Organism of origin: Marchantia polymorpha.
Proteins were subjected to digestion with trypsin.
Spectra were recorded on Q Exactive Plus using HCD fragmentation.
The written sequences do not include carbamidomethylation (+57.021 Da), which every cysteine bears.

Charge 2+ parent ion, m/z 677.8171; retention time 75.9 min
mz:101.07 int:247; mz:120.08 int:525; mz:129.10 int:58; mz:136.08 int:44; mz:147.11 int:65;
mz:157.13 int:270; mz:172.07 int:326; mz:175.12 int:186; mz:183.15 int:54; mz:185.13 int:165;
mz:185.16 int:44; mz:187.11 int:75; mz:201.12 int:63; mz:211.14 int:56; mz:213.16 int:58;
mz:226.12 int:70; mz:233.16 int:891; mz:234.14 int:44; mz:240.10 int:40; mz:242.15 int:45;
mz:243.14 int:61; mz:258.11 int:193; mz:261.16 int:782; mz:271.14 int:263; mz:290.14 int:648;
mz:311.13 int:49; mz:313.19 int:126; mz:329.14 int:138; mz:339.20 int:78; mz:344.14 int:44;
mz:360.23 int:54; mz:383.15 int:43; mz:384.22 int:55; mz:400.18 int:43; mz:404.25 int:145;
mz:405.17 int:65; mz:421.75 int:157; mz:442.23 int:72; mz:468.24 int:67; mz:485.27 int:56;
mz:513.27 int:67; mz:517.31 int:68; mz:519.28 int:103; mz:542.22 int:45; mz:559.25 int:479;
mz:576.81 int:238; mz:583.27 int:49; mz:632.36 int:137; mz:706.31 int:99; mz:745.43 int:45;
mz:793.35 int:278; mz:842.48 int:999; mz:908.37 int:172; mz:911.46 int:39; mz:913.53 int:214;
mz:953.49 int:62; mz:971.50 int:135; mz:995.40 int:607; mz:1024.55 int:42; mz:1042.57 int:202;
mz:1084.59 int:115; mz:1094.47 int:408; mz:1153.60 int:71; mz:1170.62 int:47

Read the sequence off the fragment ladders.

The 2+ precursor at m/z 677.8171 corresponds to a neutral mass of 1353.620 Da.

Starting from water plus a proton (19.018), the y series reads from the C-terminus:
y1 175.12: +156.10 = R
y2 290.14: +115.02 = D
y3 405.17: +115.03 = perhaps D
y5 559.25: +154.08 = possibly G + P
y6 706.31: +147.06 = F
y7 793.35: +87.04 = S
y8 908.37: +115.02 = D
y9 995.40: +87.03 = S
y10 1094.47: +99.07 = V
Taking the last y ion from MH+ leaves 260.16 = possibly F + L/I

Series: b; read from: N-terminus; start: a proton (1.007):
b2 261.16: +260.15 = possibly F + L/I
b3 360.23: +99.07 = V

Reading, N- to C-terminus: [260.15 Da]VSDSF[154.08 Da][115.03 Da]DR (unresolved stretches are given as masses).

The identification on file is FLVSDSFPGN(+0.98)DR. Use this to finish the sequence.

260.15: FL, 260.152 by calculation
154.08: PG, 154.074 by calculation
115.03: N(+0.98), 115.027 by calculation
Whole peptide: calculated 1353.620 Da, measured 1353.620.

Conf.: 99%
Annotation: 233.16: a2+; 261.16: b2+; 290.14: y2+; 995.40: y9+; 120.08: immonium F; 559.25: y5+; 1094.47: y10+; 793.35: y7+; 175.12: y1+; 908.37: y8+; 706.31: y6+; 187.11: internal VS; 405.17: y3+; 213.16: internal LV; 360.23: b3+; 542.22: y5-NH3+; 185.16: internal LV-CO